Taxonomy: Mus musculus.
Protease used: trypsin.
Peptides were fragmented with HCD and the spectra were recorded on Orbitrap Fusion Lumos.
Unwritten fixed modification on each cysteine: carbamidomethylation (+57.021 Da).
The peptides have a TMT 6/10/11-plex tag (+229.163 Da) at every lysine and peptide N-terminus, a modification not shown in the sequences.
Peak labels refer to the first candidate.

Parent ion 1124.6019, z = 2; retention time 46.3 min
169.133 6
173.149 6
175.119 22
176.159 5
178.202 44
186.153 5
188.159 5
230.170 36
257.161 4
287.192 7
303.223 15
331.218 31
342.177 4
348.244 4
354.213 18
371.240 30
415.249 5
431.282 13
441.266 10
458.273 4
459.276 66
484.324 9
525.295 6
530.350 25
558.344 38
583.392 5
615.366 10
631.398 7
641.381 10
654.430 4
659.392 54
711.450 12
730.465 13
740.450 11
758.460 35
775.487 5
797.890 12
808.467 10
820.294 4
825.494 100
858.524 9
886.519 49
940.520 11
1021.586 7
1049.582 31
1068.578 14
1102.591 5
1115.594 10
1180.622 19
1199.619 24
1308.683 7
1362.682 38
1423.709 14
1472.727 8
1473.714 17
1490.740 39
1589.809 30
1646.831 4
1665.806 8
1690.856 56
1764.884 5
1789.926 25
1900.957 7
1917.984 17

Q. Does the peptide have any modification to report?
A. Modifications to report: none.

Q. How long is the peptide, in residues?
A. It has 18 residues.

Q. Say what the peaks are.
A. y1 = 175.12; cleaved tag = 230.17; y2-NH3 = 257.16; a1 = 303.22; b1 = 331.22; int NGAV = 342.18; y3-NH3 = 354.21; y3 = 371.24; a2 = 431.28; b2-H2O = 441.27; b2 = 459.28; y4 = 484.32; a3 = 530.35; b3 = 558.34; y5 = 583.39; a4 = 631.40; b4-H2O = 641.38; y6 = 654.43; b4 = 659.39; y7 = 711.45; a5 = 730.47; b5-H2O = 740.45; b5 = 758.46; y8-NH3 = 808.47; y8 = 825.49; a6 = 858.52; b6 = 886.52; y9 = 940.52; a7 = 1021.59; b7 = 1049.58; y10 = 1068.58; precursor-H2O^2 = 1115.59; b8 = 1180.62; y11 = 1199.62; b9 = 1308.68; y12 = 1362.68; b10 = 1423.71; y13-H2O = 1472.73; y13-NH3 = 1473.71; y13 = 1490.74; y14 = 1589.81; b13 = 1665.81; y15 = 1690.86; b14 = 1764.88; y16 = 1789.93; y17-NH3 = 1900.96; y17 = 1917.98

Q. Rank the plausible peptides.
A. TQVTVQYMQDNGAVIPVR, probability 99%

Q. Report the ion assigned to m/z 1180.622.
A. m/z 1180.622 is b8: the first 8 residues (TQVTVQYM), charge 1+.

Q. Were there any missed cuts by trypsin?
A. No.

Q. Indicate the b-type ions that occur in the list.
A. b1, b2, b3, b4, b5, b6, b7, b8, b9, b10, b13 and b14.

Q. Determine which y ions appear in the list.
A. y1, y3, y4, y5, y6, y7, y8, y9, y10, y11, y12, y13, y14, y15, y16 and y17.